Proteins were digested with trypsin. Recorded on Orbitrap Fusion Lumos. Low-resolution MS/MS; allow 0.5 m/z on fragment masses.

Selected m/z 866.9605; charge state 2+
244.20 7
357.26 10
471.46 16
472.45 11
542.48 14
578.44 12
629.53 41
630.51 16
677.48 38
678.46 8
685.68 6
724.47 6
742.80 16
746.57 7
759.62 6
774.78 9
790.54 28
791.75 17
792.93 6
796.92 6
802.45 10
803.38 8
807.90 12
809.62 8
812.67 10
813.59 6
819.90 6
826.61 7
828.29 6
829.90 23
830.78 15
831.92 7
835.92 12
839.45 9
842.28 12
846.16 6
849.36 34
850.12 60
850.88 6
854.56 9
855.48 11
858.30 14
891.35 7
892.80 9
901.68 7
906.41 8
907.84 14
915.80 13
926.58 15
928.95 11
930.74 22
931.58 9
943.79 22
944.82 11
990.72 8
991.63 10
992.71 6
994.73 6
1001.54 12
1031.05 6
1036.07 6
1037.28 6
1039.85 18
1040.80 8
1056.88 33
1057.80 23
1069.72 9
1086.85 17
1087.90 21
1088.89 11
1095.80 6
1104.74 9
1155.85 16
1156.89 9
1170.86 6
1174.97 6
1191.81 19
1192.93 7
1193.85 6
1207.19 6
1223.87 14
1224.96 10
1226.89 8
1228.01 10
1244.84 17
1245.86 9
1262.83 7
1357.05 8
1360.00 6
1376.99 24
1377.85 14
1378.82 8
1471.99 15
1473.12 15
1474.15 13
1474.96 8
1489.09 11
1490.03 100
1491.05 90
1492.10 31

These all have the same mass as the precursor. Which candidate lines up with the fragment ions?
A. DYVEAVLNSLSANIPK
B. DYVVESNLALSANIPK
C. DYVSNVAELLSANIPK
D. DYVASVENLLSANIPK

Chosen: A (DYVEAVLNSLSANIPK). b and y ions with a match: 22 for A, 17 for B, 15 for C and 15 for D.

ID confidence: very strong, 99%
Ion assignments:
244.20: y2
357.26: y3
471.46: y4
542.48: y5
629.53: y6
742.80: y7
829.90: y8
943.79: y9
1056.88: y10
1155.85: y11
1226.89: y12
809.62: y15(2+)
578.44: b5
677.48: b6
790.54: b7
991.63: b9
1104.74: b10
1191.81: b11
1262.83: b12
1376.99: b13
1490.03: b14
812.67: y8-17
1039.85: y10-17
1086.85: b10-18
1087.90: b10-17
1174.97: b11-17
1244.84: b12-18
1360.00: b13-17
1471.99: b14-18
858.30: p-18(2+)
630.51: y6 13C
678.46: b6 13C
813.59: y8-17 13C
830.78: y8 13C
944.82: y9 13C
992.71: b9 13C
1040.80: y10-17 13C
1057.80: y10 13C
1088.89: b10-17 13C
1156.89: y11 13C
1192.93: b11 13C
1377.85: b13 13C
1473.12: b14-18 13C
1491.05: b14 13C